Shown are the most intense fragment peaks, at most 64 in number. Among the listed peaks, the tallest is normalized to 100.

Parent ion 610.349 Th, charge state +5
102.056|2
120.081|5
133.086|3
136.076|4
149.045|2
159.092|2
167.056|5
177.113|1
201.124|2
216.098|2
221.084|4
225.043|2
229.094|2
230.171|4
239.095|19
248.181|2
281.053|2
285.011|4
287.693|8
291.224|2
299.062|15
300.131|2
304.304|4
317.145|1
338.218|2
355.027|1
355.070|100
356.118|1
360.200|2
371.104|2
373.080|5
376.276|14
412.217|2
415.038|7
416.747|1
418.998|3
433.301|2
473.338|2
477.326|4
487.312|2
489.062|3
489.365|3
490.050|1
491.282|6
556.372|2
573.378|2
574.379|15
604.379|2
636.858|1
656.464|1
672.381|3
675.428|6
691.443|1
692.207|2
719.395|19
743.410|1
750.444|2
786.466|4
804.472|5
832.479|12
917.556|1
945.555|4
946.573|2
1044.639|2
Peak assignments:
y1: 376.276
y2: 477.326
y3: 574.379
y3^2: 287.693
y4: 675.428
y4^2: 338.218
y5: 804.472
y6: 917.556
b3: 491.282
b5: 719.395
b6: 832.479
b7: 945.555
b8: 1044.639
y3-H2O: 556.372
y5-H2O: 786.466
internal NNA: 300.131
internal TNT: 317.145
imm(E): 102.056
imm(F): 120.081
cleaved tag: 230.171
Best match: [TMT6plex]-FGGIDILVNNASAISLTNTLETPTK[TMT6plex] (strong, 90%)
Modifications: a TMT 6/10/11-plex tag on the N-terminus and a TMT 6/10/11-plex tag on K25
Intensity explained: 33%
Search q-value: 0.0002
Species: Rattus norvegicus
Order not shown by the fragments: F1-G3, I4-D5, N9-T19

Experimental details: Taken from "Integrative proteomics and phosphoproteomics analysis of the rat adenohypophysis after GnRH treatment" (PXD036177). Species of origin: Rattus norvegicus. The sample was digested using trypsin. Setup: Q Exactive HF, HCD.